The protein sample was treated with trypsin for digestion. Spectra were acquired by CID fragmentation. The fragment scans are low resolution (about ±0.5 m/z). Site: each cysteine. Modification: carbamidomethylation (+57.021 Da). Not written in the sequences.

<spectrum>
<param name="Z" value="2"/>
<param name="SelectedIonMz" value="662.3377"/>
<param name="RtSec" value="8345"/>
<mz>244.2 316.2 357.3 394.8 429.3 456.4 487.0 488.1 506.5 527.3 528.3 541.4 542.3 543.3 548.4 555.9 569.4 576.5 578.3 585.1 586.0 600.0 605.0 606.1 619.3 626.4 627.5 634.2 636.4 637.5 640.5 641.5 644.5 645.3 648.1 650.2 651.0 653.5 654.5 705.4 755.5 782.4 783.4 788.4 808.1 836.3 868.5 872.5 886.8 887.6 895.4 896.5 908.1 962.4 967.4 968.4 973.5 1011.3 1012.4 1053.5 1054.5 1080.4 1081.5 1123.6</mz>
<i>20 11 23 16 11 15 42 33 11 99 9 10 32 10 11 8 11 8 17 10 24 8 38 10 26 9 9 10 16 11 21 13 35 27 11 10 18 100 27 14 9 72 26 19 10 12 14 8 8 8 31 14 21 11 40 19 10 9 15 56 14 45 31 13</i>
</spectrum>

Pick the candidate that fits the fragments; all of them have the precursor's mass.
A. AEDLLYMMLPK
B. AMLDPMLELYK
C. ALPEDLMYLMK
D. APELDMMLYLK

Which one? A, AEDLLYMMLPK.

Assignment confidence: confident, 99%
Annotated peaks: 244.2 y2; 316.2 b3; 357.3 y3; 429.3 b4; 542.3 b5; 543.3 b5 iso1; 619.3 y5; 653.5 precursor-18(2+); 705.4 b6; 782.4 y6; 783.4 y6 iso1; 836.3 b7; 895.4 y7; 896.5 y7 iso1; 967.4 b8; 968.4 b8 iso1; 1080.4 b9; 1081.5 b9 iso1; 1123.6 y9